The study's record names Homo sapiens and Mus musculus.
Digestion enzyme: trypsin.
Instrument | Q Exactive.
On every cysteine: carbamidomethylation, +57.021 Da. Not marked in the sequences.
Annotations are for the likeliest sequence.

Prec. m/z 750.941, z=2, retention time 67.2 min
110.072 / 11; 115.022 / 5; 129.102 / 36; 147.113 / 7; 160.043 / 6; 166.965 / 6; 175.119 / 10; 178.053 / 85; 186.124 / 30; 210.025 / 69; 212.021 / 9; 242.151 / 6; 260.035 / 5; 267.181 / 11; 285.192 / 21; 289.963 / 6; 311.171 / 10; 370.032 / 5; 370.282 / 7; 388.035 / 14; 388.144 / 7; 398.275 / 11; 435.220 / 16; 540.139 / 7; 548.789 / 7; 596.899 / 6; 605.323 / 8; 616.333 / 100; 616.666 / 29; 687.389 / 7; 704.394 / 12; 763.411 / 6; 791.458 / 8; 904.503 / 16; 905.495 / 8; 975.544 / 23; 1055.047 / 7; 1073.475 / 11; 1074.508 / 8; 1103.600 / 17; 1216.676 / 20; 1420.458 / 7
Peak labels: 147.113 is y1+ +K; 435.220 is y5+; 605.323 is y7+ +AV; 704.394 is y8+ +V; 904.503 is y10+ +TV; 975.544 is y11+ +A; 1103.600 is y12+ +Q; 1216.676 is y13+ +L; 186.124 is b2+ +GK; 285.192 is b3+ +V; 398.275 is b4+ +L; 129.102 is y1-H2O+; 267.181 is b3-H2O+; 370.282 is a4+
Best candidate: GKVLQATVVAVGSGSK
Match probability: 0.99
Theoretical neutral mass: 1499.8671 Da
Bonds covered: 9 of 15
Organism: Homo sapiens
Neutral mass: 1499.867 Da